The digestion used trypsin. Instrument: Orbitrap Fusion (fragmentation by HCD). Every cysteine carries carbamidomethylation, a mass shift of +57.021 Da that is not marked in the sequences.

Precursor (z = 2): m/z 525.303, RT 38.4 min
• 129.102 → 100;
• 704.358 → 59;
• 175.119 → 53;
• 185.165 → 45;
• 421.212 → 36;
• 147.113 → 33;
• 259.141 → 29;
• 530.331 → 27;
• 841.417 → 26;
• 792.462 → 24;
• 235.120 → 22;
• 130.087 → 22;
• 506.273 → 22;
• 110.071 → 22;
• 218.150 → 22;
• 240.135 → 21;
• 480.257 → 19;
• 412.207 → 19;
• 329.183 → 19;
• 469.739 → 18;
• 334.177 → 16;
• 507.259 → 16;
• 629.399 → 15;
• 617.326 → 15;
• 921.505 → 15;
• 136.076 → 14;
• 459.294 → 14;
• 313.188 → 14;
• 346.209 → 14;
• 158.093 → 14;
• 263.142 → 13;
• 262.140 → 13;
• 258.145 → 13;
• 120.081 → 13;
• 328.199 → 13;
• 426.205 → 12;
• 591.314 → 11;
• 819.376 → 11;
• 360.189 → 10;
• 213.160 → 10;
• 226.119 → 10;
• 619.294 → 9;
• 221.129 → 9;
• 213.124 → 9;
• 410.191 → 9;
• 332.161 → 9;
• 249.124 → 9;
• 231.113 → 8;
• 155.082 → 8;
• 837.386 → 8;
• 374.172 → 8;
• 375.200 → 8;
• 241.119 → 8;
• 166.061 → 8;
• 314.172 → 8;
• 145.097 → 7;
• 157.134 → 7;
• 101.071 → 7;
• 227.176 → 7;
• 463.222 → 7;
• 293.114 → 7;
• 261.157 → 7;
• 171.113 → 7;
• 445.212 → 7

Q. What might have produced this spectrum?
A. KEYVALQAK
Match confidence: 99%
Could also be: none

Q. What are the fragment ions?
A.
  101.07 Q immonium
  129.10 y1-H2O
  130.09 y1-NH3
  136.08 Y immonium
  147.11 y1
  218.15 y2
  240.14 b2-H2O
  241.12 b2-NH3
  258.15 b2
  313.19 ALQ internal
  328.20 y3-H2O
  329.18 y3-NH3
  334.18 YVA internal
  346.21 y3
  421.21 b3
  459.29 y4
  463.22 EYVA internal
  530.33 y5
  591.31 b5
  629.40 y6
  792.46 y7
  921.51 y8